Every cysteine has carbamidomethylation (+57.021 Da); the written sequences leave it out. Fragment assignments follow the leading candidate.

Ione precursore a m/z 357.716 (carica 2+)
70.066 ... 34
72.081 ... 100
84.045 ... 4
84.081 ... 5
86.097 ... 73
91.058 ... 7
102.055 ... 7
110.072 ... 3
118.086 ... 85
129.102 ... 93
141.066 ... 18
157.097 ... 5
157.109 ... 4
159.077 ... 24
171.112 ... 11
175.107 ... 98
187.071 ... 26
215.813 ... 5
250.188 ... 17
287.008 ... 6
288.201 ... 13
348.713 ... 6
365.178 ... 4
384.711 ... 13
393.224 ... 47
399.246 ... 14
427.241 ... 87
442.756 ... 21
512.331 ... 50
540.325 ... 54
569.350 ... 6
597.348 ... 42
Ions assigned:
  118.086 y1
  175.107 y2
  427.241 b4
  540.325 b5
  597.348 b6
  157.097 y2-H2O
  399.246 a4
  512.331 a5
  569.350 a6
  348.713 prec-H2O++
  171.112 internal LG
  72.081 imm. V
  84.045 imm. Q-NH3
  86.097 imm. L/I
Assignment: RQAALGV (0.75)
Neutral mass: 713.417 Da

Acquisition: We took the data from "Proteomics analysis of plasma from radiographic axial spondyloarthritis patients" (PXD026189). Sampled organism(s): Homo sapiens. Conditions of this sample: material: depleted plasma; treatment: adalimumab; clinical group: axial spondyloarthritis, non-responder. Peptides were generated by digestion with trypsin. Spectra from Q Exactive HF.